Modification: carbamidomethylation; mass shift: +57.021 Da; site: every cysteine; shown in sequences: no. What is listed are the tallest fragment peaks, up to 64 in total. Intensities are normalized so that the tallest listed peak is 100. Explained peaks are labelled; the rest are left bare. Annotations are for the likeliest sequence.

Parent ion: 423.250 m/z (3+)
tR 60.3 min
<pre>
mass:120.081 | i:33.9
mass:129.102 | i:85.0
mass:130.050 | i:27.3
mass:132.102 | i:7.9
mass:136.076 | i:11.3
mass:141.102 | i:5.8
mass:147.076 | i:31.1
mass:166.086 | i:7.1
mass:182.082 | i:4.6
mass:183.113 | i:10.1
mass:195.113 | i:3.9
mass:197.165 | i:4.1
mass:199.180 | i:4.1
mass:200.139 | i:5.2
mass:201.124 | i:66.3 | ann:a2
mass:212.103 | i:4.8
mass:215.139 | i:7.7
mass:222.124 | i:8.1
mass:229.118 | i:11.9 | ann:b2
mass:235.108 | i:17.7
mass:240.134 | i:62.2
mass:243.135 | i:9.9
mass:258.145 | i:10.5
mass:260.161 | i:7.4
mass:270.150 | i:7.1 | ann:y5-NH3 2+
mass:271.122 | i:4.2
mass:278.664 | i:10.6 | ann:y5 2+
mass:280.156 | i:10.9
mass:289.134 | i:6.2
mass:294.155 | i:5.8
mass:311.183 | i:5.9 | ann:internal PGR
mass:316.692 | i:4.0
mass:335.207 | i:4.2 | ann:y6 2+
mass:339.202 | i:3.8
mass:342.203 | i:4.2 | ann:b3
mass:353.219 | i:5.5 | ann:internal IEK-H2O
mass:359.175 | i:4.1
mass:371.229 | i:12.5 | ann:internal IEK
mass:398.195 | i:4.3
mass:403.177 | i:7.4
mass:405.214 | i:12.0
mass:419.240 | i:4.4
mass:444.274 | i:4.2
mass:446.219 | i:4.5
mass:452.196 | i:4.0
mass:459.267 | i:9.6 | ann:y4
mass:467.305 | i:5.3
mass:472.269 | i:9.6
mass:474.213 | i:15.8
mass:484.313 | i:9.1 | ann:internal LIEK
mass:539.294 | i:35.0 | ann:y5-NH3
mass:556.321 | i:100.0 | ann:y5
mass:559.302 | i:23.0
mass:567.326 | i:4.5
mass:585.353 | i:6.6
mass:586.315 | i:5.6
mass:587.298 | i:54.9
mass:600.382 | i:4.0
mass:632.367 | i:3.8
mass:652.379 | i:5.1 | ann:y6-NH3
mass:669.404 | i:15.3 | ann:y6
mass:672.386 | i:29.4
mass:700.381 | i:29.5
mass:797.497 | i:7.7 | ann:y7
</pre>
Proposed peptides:
1. DLIEKIPGRLN - 0.99
Chemical formula: C56H98N16O17; Protein's organism: Homo sapiens; Measured neutral mass: 1266.728 Da; Cleavage: one end was not made by the enzyme; Order not fixed by the main ion series: D1-L2, G8-N11

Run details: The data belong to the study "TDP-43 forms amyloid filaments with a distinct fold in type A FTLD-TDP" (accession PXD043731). organism=Homo sapiens. Proteolysis was carried out with chymotrypsin. Fragment spectra were generated by HCD and measured on Orbitrap Eclipse.